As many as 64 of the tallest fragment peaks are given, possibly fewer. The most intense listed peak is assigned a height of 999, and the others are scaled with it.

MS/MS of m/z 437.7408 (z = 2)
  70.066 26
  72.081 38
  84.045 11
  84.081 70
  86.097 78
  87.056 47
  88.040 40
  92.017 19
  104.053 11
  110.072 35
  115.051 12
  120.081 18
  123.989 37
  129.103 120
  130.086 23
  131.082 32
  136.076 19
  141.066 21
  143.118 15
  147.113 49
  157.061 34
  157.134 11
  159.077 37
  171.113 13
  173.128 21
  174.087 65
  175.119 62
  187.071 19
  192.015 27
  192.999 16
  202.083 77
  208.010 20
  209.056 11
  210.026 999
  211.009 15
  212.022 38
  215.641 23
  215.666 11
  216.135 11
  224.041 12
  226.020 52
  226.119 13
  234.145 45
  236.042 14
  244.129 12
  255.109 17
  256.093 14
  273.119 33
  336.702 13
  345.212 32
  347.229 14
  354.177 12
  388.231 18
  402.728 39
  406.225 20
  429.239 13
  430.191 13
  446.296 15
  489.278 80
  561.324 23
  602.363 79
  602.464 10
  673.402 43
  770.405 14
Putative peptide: NSALTNVR - 0.99
Error: +0.2 ppm
Explained intensity: 23%
Bonds covered: 5 of 7
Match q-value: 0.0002
Protein: Uncharacterized protein (Esi_0022_0160, D8LIK4)
Residues: 411-418
Interpreted peaks: {"V immonium": 72.081, "L/I immonium": 86.097, "a1": 87.056, "a2": 174.087, "y1": 175.119, "b2": 202.083, "b3-H2O": 255.109, "b3-NH3": 256.093, "b3": 273.119, "y3": 388.231, "y4": 489.278, "y5": 602.363, "y6": 673.402}

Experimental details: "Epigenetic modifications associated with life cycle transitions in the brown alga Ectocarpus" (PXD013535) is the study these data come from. Species: Ectocarpus siliculosus. Histones acid-extracted from isolated nuclei, TCA-precipitated, separated on 14% SDS-PAGE; bands excised and digested with trypsin/LysC (or chymotrypsin, ArgC, elastase); nanoLC-MS/MS on Q Exactive HF-X or TripleTOF 6600, Mascot search. Recorded for this sample: strain: Ec32; material: histones from isolated nuclei; extract: acid-extracted histones, SDS-PAGE gel band, protease digest. For digestion, trypsin was used. Acquired on Q Exactive HF-X with HCD.